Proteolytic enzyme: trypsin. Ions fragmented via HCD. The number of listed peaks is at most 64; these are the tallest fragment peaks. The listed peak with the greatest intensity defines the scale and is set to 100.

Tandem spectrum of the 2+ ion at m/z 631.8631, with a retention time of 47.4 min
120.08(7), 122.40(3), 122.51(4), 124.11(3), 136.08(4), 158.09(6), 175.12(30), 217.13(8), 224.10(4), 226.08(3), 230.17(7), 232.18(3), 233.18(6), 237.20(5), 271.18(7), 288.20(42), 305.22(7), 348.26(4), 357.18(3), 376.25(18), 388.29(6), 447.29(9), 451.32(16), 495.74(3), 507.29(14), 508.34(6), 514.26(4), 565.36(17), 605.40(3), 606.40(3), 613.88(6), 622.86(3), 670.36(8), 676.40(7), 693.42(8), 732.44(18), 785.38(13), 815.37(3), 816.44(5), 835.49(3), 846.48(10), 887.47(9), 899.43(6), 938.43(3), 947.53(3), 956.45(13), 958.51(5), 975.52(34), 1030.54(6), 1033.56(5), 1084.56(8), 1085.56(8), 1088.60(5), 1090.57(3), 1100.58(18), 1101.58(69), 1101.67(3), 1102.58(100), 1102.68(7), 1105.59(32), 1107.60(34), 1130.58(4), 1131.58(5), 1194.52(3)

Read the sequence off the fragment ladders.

Precursor m/z 631.8631, charge 2+, neutral mass 1261.712 Da.

Take water plus a proton (19.018) as the start and read the y series from the C-terminus:
y1 175.12: +156.10 = R
y2 288.20: +113.08 = L/I
y? 816.44: +528.24 = an open gap
y? 887.47: +71.03 = A
Spacing between the final y ion and MH+: 375.25 = A with the terminal +304.21

The b series is read from the N-terminus and starts from a proton (1.007):
b1 376.25: +375.24 = A with the terminal +304.21
b2 447.29: +71.04 = A
b4 732.44: +285.15 = maybe E + R, or V + W; order not shown
b5 846.48: +114.04 = N
b6 975.52: +129.04 = E
b7 1088.60: +113.08 = L/I
Gap between the last b ion and the whole peptide (MH+, less water): 156.11 = R

Sequence with mass gaps: (tmtpro)-AA[285.15 Da]NELR. L is written for L/I.

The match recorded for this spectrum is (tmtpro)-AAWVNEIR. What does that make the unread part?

Gap 285.15 -> WV (285.148)
Whole peptide: calculated 1261.710 Da, measured 1261.712.

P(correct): 98%
Marked peaks: 158.09 is y1-NH3, 175.12 is y1, 271.18 is y2-NH3, 288.20 is y2, 305.22 is tag ion, 348.26 is a1, 357.18 is int NEI, 376.25 is b1, 447.29 is b2, 514.26 is y4-NH3, 622.86 is precursor-H2O²⁺, 732.44 is b4, 816.44 is y6, 846.48 is b5, 887.47 is y7, 947.53 is a6, 975.52 is b6, 1088.60 is b7